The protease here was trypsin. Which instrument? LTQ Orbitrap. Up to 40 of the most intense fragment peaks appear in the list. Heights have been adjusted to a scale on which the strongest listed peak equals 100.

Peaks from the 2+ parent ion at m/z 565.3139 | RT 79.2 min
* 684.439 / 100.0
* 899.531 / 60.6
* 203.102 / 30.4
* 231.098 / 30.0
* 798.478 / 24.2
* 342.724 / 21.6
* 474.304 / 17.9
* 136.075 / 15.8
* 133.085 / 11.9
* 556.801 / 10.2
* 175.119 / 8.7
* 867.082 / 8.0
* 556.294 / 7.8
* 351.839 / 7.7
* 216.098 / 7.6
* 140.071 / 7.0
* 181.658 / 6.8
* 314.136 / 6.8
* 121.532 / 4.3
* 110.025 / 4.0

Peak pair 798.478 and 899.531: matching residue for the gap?
Gap 101.053: threonine (T), residue mass 101.048.

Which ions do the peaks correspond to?
175.119 -> y1 +R, 474.304 -> y4 +SVL, 684.439 -> y6 +PL, 342.724 -> y6(2+), 798.478 -> y7 +N, 899.531 -> y8 +T, 231.098 -> b2 +TE, 314.136 -> b3-18, 203.102 -> a2, 556.801 -> precursor-17(2+), 216.098 -> int(TN)

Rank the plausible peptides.
TETNPLSVLR
Conf.: 0.99

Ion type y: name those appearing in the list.
y1, y4, y6, y7 and y8.

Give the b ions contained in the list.
b2.

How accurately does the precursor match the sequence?
The expected m/z is 565.3142, making the error -0.6 ppm.

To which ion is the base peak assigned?
The signal at m/z 684.439 is annotated y6: the last 6 residues (PLSVLR), charge 1+.